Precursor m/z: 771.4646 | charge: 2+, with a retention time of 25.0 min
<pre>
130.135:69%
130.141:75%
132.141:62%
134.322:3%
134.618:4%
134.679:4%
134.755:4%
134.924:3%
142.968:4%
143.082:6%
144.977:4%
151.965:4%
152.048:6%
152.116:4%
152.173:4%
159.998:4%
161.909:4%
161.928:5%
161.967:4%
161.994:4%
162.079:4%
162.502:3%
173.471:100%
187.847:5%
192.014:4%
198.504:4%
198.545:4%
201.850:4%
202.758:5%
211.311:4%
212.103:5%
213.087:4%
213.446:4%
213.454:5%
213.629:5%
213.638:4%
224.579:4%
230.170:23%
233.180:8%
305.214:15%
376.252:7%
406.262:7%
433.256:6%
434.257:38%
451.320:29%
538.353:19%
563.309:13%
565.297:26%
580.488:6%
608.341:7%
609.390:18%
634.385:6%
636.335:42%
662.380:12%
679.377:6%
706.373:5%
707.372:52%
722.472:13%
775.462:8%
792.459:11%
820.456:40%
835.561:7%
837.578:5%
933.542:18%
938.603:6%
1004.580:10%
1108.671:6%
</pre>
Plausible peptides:
1) (+304.21)-EMAALIASK(+304.21): confident
Modifications: an iTRAQ 8-plex tag on the N-terminus and an iTRAQ 8-plex tag on K9 | Chemical formula: C54[13C]14H120N16[15N]2O19S | Monoisotopic mass: 1540.9108 Da | Mass error: +2.5 ppm | Share of listed intensity explained: 40% | Backbone bonds with an ion: 8 of 8 | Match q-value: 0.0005 | From protein: 26S proteasome regulatory subunit RPN2 (RPN2, P32565) | Protein positions: 59-67 | Measured neutral mass: 1540.915 Da
Assigned peaks:
ion	m/z
y1	451.32
y2	538.35
y3	609.39
y4	722.47
y5	835.56
y8	1108.67
b1	434.26
b2	565.30
b3	636.34
b4	707.37
b5	820.46
b6	933.54
b7	1004.58
a1	406.26
a3	608.34
a4	679.38
a5	792.46
cleaved tag	305.21

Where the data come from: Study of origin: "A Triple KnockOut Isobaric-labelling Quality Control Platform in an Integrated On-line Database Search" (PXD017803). Biological source: Saccharomyces cerevisiae. Proteins were digested with trypsin. The spectra were recorded with HCD fragmentation.